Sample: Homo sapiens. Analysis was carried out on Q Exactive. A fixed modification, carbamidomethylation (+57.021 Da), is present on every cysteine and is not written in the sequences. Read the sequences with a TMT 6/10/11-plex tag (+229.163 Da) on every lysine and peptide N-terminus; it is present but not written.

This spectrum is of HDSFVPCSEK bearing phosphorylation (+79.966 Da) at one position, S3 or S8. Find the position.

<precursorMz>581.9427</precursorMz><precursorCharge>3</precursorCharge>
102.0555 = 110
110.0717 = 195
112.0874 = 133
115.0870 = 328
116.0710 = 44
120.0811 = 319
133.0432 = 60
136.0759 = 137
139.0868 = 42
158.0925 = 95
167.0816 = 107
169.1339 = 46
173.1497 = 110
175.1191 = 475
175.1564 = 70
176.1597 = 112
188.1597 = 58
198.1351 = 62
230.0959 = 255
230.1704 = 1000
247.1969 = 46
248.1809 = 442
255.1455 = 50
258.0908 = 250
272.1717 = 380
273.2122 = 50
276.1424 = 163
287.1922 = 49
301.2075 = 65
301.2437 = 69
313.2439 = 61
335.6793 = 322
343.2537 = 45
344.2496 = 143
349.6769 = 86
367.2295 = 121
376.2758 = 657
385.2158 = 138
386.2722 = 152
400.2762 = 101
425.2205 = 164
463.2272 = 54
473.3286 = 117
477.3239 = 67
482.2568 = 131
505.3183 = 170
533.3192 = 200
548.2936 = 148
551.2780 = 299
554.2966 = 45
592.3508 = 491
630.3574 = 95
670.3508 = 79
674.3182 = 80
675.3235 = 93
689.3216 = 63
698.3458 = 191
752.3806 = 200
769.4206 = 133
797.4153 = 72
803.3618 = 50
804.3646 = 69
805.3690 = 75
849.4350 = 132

What is seen for y5^2 at 425.2205, y3 at 592.3508 and y4 at 752.3806 fits S3 and does not fit S8. HDS(ph)FVPCSEK, with S3 as the site.

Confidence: 0.99
Explained peaks: 230.1704 whole tag | 376.2758 y1 | 592.3508 y3 | 120.0811 F immonium | 551.2780 b3-H3PO4 | 752.3806 y4 | 110.0717 H immonium | 698.3458 b4-H3PO4 | 505.3183 y2 | 425.2205 y5^2 | 276.1424 b3-H3PO4^2 | 548.2936 y7^2 | 849.4350 y5 | 482.2568 b2 | 367.2295 b1 | 102.0555 E immonium | 349.6769 b4-H3PO4^2 | 797.4153 b5-H3PO4 | 133.0432 C(cam) immonium